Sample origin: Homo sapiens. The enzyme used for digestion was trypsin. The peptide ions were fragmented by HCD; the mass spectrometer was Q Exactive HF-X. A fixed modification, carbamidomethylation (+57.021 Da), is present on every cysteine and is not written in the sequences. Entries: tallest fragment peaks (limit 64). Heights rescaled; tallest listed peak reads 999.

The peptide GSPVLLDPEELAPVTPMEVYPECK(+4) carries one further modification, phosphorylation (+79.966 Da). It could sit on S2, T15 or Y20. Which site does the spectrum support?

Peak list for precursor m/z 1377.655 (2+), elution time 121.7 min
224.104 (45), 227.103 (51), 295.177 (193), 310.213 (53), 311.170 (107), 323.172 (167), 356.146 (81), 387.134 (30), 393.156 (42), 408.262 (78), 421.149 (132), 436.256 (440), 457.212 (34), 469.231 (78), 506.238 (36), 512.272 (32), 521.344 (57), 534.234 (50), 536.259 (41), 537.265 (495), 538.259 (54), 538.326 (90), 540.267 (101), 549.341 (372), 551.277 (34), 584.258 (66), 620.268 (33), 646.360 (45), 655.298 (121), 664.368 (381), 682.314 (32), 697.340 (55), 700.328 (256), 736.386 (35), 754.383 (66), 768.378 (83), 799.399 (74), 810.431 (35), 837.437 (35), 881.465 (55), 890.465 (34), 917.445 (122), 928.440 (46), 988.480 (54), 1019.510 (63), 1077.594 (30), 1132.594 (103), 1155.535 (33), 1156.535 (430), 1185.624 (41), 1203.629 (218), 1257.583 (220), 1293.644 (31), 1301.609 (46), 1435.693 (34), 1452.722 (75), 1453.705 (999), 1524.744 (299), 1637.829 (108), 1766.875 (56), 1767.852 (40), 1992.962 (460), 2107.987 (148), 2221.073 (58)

Agreement with y12 at 1453.705, y13 at 1524.744 and y17 at 1992.962 is found for S2 but not for T15. S2 accounts for y9 at 1156.535, y12 at 1453.705 and y17 at 1992.962, which Y20 cannot do. The site of modification is S2; the peptide is GS(ph)PVLLDPEELAPVTPMEVYPECK(+4).

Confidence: confident
Interpreted peaks:
| m/z | ion |
|---|---|
| 224.104 | b3-H3PO4 |
| 227.103 | internal PE |
| 310.213 | internal PVL |
| 311.170 | y2 |
| 323.172 | b4-H3PO4 |
| 356.146 | internal PEE |
| 387.134 | internal PEC |
| 393.156 | a4 |
| 421.149 | b4 |
| 436.256 | b5-H3PO4 |
| 457.212 | internal PMEV |
| 469.231 | internal PEEL |
| 506.238 | a5 |
| 534.234 | b5 |
| 537.265 | y4 |
| 538.326 | internal PVLLD |
| 540.267 | internal PEELA |
| 549.341 | b6-H3PO4 |
| 664.368 | b7-H3PO4 |
| 682.314 | y5-H2O |
| 700.328 | y5 |
| 799.399 | y6 |
| 890.465 | b9-H3PO4 |
| 928.440 | y7 |
| 988.480 | y17-NH3++ |
| 1019.510 | b10-H3PO4 |
| 1132.594 | b11-H3PO4 |
| 1156.535 | y9 |
| 1203.629 | b12-H3PO4 |
| 1257.583 | y10 |
| 1301.609 | b12 |
| 1435.693 | y12-H2O |
| 1453.705 | y12 |
| 1524.744 | y13 |
| 1637.829 | y14 |
| 1766.875 | y15 |
| 1992.962 | y17 |
| 2107.987 | y18 |
| 2221.073 | y19 |